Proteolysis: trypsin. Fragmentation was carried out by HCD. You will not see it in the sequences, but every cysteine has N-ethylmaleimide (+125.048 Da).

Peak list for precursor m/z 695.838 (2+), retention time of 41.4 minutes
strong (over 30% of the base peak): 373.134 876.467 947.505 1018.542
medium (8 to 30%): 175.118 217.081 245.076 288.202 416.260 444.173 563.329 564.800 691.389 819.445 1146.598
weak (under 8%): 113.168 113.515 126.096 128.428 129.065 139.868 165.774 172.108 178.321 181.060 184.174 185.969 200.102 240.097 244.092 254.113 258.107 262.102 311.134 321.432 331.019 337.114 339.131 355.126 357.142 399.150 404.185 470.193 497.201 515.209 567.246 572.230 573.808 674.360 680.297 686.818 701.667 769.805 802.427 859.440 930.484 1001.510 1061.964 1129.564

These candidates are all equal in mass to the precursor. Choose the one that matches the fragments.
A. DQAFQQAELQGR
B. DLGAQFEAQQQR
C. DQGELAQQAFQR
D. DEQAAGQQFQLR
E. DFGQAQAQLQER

The answer is D. Matched b and y ions per candidate: 2 for A, 1 for B, 2 for C, 16 for D and 2 for E.

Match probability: 0.99
Fragment matches: int AG 129.065, int QA-CO 172.108, y(1) 175.118, int QA 200.102, a(2) 217.081, int EQ-H2O 240.097, b(2) 245.076, int EQ 258.107, y(2) 288.202, b(3)-H2O 355.126, b(3) 373.134, y(3) 416.260, b(4) 444.173, b(5)-H2O 497.201, b(5) 515.209, y(4) 563.329, b(6) 572.230, y(10)++ 573.808, y(5)-NH3 674.360, y(5) 691.389, y(6) 819.445, y(7)-NH3 859.440, y(7) 876.467, y(8)-NH3 930.484, y(8) 947.505, y(9)-NH3 1001.510, y(9) 1018.542, y(10)-NH3 1129.564, y(10) 1146.598